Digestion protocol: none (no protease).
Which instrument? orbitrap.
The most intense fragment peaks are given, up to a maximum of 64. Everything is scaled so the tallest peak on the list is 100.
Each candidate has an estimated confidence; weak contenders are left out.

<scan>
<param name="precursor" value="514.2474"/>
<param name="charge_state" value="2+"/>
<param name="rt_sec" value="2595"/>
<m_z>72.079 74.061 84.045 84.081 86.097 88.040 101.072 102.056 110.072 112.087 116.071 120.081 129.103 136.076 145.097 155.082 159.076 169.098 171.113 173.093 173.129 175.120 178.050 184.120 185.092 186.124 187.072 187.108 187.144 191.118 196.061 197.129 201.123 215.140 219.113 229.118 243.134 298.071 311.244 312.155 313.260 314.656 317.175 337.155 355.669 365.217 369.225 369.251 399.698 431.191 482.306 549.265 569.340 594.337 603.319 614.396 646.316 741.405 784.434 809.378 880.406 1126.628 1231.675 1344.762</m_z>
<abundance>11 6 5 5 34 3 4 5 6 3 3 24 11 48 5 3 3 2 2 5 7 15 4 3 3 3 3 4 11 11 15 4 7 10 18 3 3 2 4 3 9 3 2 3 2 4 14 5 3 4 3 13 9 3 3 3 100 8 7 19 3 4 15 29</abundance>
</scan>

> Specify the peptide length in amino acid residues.
Number of residues: 9.

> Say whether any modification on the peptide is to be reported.
Modifications to report: none.

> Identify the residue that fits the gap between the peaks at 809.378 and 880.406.
Taking the difference yields 71.028, in agreement with alanine (A), residue mass 71.037.

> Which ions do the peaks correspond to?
{"175.12": "y1 +R", "549.27": "y5", "646.32": "y6 +P", "809.38": "y7 +Y", "880.41": "y8 +A", "219.11": "b2 +FA", "314.66": "y6-18^2", "191.12": "a2", "155.08": "internal PG", "159.08": "internal GT", "74.06": "imm(T)", "84.05": "imm(E-18)", "102.06": "imm(E)", "112.09": "imm(R-17)", "120.08": "imm(F)", "136.08": "imm(Y)"}

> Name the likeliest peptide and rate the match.
FAYPGTSER
Confidence: 98%